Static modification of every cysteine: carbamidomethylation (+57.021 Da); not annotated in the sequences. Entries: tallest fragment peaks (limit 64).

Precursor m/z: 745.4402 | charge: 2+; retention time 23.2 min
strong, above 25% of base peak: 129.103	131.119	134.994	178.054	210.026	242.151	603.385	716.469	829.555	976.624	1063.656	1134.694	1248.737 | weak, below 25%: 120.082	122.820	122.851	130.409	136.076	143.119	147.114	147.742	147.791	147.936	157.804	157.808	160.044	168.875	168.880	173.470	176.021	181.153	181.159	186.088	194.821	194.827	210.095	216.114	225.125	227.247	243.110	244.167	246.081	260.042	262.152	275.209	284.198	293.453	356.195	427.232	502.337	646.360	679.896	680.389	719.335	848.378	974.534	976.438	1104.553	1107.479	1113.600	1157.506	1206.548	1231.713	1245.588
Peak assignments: imm. F = 120.082, y1-18 = 129.103, y1 = 147.114, int. NA = 186.088, b2-17 = 225.125, b2 = 242.151, int. QN = 243.110, y2 = 275.209, b3 = 356.195, b4 = 427.232, y4 = 502.337, y5 = 603.385, y12-18^2 = 679.896, y12-17^2 = 680.389, y6 = 716.469, y7 = 829.555, y8 = 976.624, y9 = 1063.656, y10 = 1134.694, y11-17 = 1231.713, y11 = 1248.737
Proposed peptides:
#1 LQNASFIITNIKK (confidence 99%)
Modifications: none
Molecular formula: C68H116N18O19
Theoretical neutral mass: 1488.8664 Da
Share of listed intensity explained: 50%
Bonds covered: 10 of 12
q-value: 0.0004
Protein: DNA topoisomerase 1 (topA, Q1PYZ6)
Residues: 242-254
Measured neutral mass: 1488.866 Da

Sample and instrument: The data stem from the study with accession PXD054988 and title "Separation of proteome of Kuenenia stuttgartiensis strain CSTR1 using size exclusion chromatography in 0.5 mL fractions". This one is from Candidatus Kuenenia stuttgartensis. The sample: run type: fraction series; strain: CSTR1; material: cell extract; extract: size exclusion fraction F4 (0.5 mL); fraction: F4. The digest was prepared with trypsin. Data were collected with HCD fragmentation on Orbitrap Fusion.